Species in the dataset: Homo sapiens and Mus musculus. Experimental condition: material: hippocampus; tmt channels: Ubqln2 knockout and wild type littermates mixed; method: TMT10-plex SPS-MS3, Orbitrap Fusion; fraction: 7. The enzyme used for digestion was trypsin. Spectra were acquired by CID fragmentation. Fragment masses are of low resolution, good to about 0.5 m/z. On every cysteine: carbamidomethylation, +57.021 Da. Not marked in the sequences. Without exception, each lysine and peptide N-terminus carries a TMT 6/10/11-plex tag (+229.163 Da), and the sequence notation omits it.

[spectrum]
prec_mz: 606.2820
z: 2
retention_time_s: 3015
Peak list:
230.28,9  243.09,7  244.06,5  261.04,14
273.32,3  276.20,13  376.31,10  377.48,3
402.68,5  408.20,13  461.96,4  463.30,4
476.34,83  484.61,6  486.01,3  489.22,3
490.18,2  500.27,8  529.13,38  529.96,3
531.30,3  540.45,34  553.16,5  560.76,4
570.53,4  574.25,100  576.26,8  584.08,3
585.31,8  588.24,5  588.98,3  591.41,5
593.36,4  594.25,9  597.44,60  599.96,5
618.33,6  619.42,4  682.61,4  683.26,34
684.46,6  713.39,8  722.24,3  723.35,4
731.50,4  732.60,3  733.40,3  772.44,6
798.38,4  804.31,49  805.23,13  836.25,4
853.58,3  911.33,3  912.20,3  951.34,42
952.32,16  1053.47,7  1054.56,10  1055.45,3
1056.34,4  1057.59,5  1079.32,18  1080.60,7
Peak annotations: y(2)-H2O 243.09; y(2) 261.04; y(3) 408.20; y(5)-H2O 576.26; y(5) 594.25; precursor-H2O++ 597.44; b(3) 618.33; y(6) 722.24; b(4) 733.40; b(5) 804.31; b(5) isotope 805.23; y(7)-NH3 836.25; b(6) 951.34; b(6) isotope 952.32; b(7) 1079.32
Proposed peptide: EMQDAFQN
Certainty: confident, 99%
PTMs: only the fixed ones; Theoretical neutral mass: 1210.5491 Da; Error: +0.3 ppm; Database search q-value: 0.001; Order taken from the database: E1-M2